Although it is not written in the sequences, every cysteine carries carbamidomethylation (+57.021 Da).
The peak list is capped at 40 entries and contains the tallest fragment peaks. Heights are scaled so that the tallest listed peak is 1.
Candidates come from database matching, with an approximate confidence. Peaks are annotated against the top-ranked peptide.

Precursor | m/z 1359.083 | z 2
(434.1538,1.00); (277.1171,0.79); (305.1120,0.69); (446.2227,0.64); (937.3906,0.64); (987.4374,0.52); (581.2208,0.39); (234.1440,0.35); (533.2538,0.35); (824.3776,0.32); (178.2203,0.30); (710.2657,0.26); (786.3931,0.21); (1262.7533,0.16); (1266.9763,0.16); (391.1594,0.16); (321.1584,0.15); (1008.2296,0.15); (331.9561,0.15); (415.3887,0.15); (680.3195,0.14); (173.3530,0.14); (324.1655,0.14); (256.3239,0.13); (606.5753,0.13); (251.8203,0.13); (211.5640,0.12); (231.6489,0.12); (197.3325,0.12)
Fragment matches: 234.1440 = y2 | 446.2227 = y4 | 533.2538 = y5 | 680.3195 = y6 | 824.3776 = y8 | 987.4374 = y9 | 305.1120 = b2 | 434.1538 = b3 | 581.2208 = b4 | 710.2657 = b5 | 937.3906 = b7 | 277.1171 = a2 | 391.1594 = int. FEN
First choice: (+26)-DYEFENLTTDFDTIYGSFSPDSK (90%)
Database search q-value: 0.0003 | Protein match: Adenylosuccinate synthetase (purA, A5FLX9) | Protein's organism: Flavobacterium johnsoniae | Order not fixed by the main ion series: D1-Y2, N6-L7, T8-I14, G16-S17, P20-D21, S22-K23

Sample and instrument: This one is from Flavobacterium johnsoniae UW101. The sample: strain: UW101; material: soluble fraction; extract: SDS-PAGE gel bands, trypsin digest. Proteins were subjected to digestion with trypsin. Measurements were performed with Orbitrap Fusion Lumos as the instrument.